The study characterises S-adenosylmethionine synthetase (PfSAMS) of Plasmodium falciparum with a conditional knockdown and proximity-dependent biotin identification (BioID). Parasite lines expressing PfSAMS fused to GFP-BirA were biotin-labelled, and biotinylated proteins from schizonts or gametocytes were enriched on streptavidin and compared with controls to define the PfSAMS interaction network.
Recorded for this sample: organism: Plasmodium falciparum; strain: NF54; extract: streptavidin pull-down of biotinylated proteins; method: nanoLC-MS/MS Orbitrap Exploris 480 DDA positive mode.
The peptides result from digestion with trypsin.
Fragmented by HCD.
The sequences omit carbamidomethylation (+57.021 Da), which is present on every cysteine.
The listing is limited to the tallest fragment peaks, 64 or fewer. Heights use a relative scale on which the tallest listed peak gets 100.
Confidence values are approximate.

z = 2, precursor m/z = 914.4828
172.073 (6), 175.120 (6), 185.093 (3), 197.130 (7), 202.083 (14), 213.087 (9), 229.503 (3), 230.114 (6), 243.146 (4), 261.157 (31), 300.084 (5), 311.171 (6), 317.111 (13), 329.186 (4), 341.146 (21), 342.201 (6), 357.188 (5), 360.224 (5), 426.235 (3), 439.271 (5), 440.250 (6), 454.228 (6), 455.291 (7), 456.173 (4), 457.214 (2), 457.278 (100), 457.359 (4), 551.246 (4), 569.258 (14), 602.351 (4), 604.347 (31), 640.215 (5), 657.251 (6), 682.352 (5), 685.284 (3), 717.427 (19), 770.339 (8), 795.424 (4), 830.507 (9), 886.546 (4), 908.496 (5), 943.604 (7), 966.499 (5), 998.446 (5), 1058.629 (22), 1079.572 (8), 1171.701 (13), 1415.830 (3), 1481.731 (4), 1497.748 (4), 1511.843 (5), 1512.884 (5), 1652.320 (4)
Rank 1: SNDPDQIDLILFPVNK (99%)
PTMs: none
Elemental formula: C82H130N20O27
Monoisotopic mass: 1826.9414 Da
Precursor error: +5.3 ppm
Intensity explained: 80%
Backbone bonds with an ion: 11 of 15
Residues whose order the peaks leave open: S1-N2, P4-Q6, N15-K16
Peak labels: 185.09 int DP-CO; 197.13 int PV; 202.08 b(2); 213.09 int DP; 243.15 y(2)-H2O; 261.16 y(2); 300.08 b(3)-NH3; 311.17 int PVN; 317.11 b(3); 341.15 int PDQ; 342.20 int IDL; 360.22 y(3); 439.27 y(4)-H2O; 440.25 y(4)-NH3; 454.23 int PDQI; 455.29 int IDLI; 456.17 int DPDQ; 457.28 y(4); 569.26 int PDQID; 604.35 y(5); 640.22 b(6)-NH3; 657.25 b(6); 717.43 y(6); 770.34 b(7); 830.51 y(7); 943.60 y(8); 998.45 b(9); 1058.63 y(9); 1171.70 y(10); 1511.84 y(13)